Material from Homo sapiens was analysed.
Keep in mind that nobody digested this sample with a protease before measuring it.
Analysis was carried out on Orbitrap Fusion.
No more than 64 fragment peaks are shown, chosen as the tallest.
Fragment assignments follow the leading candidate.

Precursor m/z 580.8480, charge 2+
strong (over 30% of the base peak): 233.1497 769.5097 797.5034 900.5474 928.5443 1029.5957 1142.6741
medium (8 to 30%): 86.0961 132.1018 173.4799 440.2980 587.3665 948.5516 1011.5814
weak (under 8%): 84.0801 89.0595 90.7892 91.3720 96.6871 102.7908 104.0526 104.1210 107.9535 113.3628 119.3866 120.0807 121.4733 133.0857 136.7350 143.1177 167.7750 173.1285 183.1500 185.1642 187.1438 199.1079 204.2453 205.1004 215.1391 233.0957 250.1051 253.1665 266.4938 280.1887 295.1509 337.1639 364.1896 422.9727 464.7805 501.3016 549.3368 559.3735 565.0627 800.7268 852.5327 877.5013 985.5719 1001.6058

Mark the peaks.
928.5443 b8, 1029.5957 b9, 797.5034 b7, 233.1497 y2, 769.5097 a7, 900.5474 a8, 86.0961 imm L/I, 1011.5814 b9-H2O, 440.2980 b4, 587.3665 b5, 132.1018 y1, 215.1391 y2-H2O, 104.0526 imm M, 877.5013 y7, 233.0957 int MT, 364.1896 y3, 120.0807 imm F, 143.1177 a2, 559.3735 a5, 464.7805 b8²⁺, 205.1004 int MT-CO

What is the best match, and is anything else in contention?
GLIRFPLMTI (0.99)

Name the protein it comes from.
BTB/POZ domain-containing protein 2 (BTBD2, Q9BX70), residues 315 to 324.

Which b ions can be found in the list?
b4, b5, b7, b8 and b9.